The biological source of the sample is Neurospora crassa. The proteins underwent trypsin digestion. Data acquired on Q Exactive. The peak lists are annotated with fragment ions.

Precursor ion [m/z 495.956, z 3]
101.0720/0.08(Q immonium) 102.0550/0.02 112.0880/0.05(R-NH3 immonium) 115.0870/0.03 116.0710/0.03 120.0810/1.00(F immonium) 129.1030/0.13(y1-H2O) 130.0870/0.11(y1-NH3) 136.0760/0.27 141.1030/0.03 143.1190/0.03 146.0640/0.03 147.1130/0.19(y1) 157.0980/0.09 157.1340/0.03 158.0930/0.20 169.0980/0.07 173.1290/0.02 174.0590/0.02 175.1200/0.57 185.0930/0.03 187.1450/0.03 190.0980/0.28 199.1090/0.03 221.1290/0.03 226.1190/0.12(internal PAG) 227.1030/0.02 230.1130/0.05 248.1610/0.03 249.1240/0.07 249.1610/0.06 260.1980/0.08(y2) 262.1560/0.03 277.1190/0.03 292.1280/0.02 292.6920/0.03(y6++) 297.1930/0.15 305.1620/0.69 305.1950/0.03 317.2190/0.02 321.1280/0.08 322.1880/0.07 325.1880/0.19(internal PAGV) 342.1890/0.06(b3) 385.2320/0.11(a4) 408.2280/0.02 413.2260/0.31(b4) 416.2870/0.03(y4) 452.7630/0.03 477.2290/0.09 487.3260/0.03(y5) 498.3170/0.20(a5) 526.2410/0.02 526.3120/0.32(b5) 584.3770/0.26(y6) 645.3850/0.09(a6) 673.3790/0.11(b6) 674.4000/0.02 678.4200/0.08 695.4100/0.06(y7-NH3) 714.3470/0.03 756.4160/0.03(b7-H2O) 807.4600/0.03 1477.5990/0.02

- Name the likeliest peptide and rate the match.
  1. RGQAIFTQPAGVIK, 0.99

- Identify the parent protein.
  Uncharacterized protein (NCU07112, Q7S663), residues 192 to 205.